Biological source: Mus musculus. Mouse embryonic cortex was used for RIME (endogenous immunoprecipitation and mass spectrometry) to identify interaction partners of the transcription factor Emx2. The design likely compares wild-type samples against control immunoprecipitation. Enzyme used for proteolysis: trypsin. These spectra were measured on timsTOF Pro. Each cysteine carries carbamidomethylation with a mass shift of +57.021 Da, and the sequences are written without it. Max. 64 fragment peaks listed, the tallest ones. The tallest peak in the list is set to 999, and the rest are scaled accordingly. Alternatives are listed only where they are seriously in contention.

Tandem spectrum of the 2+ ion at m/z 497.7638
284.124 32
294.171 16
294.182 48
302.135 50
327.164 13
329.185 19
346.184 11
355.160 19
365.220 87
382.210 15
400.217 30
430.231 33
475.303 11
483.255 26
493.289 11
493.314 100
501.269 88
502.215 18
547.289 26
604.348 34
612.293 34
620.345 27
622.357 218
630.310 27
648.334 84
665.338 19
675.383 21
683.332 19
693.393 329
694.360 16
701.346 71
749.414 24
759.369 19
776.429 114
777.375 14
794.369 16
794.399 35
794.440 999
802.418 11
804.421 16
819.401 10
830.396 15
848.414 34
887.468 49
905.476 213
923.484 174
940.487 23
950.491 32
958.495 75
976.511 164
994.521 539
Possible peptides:
  AETAEKAFK: 0.99
Modified residues: none; Chemical formula: C44H71N11O15; Cleavages seen: 8 of 8; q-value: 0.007; Protein match: Immunoglobulin G-binding protein G (spg, P06654); Position in protein: 319-327; Species: Streptococcus sp.; Measured neutral mass: 993.513 Da; Cleavage: one end was not made by the enzyme; Residues the ladder does not order: none
Annotated peaks: 794.44 = y7+, 994.52 = precursor+, 693.39 = y6+, 622.36 = y5+, 905.48 = y8-H2O+, 923.48 = y8+, 776.43 = y7-H2O+, 493.31 = y4+, 365.22 = y3+, 701.35 = b7+, 302.14 = b3+, 294.18 = y2+, 612.29 = b6-H2O+, 848.41 = b8+, 604.35 = y5-H2O+, 430.23 = internal TAEK, 284.12 = b3-H2O+, 400.22 = internal AEKA, 630.31 = b6+, 675.38 = y6-H2O+, 683.33 = b7-H2O+, 329.19 = internal AEK, 355.16 = b4-H2O+, 502.22 = b5+, 475.30 = y4-H2O+